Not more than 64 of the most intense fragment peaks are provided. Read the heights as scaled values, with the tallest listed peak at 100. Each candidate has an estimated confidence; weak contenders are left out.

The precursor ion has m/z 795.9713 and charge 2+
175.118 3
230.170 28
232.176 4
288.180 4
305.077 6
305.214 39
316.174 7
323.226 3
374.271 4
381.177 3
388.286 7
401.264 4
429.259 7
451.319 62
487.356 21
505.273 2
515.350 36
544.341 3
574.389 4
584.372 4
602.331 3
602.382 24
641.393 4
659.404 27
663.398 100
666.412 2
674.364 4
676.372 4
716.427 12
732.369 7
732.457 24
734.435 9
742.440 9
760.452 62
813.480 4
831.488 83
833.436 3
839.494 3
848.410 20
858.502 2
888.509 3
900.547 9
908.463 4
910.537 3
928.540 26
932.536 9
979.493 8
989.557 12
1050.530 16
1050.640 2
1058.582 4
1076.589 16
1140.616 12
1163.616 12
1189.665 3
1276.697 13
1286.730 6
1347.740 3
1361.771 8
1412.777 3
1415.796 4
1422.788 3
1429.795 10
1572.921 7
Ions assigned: y1 at 451.319 | y3 at 663.398 | y4 at 734.435 | y5 at 831.488 | y6 at 932.536 | y7 at 989.557 | y8 at 1076.589 | y9 at 1189.665 | b2 at 515.350 | b3 at 602.382 | b4 at 659.404 | b5 at 760.452 | b7 at 928.540 | b9 at 1140.616 | y4-H2O at 716.427 | y8-H2O at 1058.582 | b3-H2O at 584.372 | b4-H2O at 641.393 | b5-H2O at 742.440 | b6-H2O at 839.494 | b7-H2O at 910.537 | a1 at 374.271 | a2 at 487.356 | a3 at 574.389 | a5 at 732.457 | a7 at 900.547 | PAPN(deam) internal at 381.177 | intact tag at 305.214
Peptide: (tmtpro)-PLSGTPAPN(deam)K(tmtpro)
Conf.: confident, 99%
Elemental formula: C59[13C]14H121N13[15N]4O21
Calculated mass: 1589.9274 Da
Error: +0.4 ppm
Intensity explained: 73%
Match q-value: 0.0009
Organism: Mus musculus
Measured neutral mass: 1589.928 Da
Order not shown by the fragments: P8-N9

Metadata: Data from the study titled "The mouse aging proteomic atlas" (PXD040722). The biological material was derived from Mus musculus. Proteomic atlas of aging across eight mouse tissues (aorta, brain, heart, kidney, liver, lung, gastrocnemius muscle, abdominal skin) from male mice aged 6, 15, 24 and 30 months, with 4 biological replicates per age. Whole-tissue lysates and, for five tissues, a low-soluble protein-enriched fraction were analysed with TMT16plex labelling, so each multiplexed run combines all ages. The sample: strain: C57BL/6J; genotype: wild type; mixed in run: ages 6, 15, 24 and 30 months. Digestion protease: trypsin. Acquisition was done on Orbitrap Fusion Lumos.